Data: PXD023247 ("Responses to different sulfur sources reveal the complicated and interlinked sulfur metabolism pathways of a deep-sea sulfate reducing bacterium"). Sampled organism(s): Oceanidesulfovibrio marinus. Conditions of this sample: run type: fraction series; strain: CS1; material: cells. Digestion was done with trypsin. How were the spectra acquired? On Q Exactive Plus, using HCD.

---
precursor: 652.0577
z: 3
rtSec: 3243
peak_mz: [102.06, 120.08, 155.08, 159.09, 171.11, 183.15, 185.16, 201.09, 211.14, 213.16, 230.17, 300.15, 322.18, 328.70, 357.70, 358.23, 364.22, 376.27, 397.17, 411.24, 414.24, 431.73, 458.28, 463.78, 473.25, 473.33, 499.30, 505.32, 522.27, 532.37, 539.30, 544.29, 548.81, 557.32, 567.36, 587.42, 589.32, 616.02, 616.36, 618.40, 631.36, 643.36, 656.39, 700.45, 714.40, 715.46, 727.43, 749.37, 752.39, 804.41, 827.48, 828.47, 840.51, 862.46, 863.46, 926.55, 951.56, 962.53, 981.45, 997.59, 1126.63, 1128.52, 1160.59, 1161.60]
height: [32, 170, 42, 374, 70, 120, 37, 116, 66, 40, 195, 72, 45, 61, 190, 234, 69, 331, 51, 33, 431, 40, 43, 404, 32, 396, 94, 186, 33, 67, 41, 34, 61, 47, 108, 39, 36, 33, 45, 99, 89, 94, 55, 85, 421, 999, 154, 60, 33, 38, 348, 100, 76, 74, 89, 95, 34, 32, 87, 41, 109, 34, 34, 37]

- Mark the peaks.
  immonium E (102.06), whole tag (230.17), int VAE (300.15), b2 (358.23), y1 (376.27), b3 (473.25), y2 (505.32), b4 (544.29), y3 (618.40), b5 (643.36), b6 (714.40), y4 (715.46), b7 (827.48), b8 (926.55), b9 (997.59), b10 (1126.63)

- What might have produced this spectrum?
  [+229.1629]-AGDAVAIVAEIPLEK[+229.1629] 0.99

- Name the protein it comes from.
  Molybdate ABC transporter substrate-binding protein (modA, A0A6P1ZHP4), residues 198 to 212.

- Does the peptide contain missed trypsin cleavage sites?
  Zero.

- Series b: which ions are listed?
  b2, b3, b4, b5, b6, b7, b8, b9 and b10.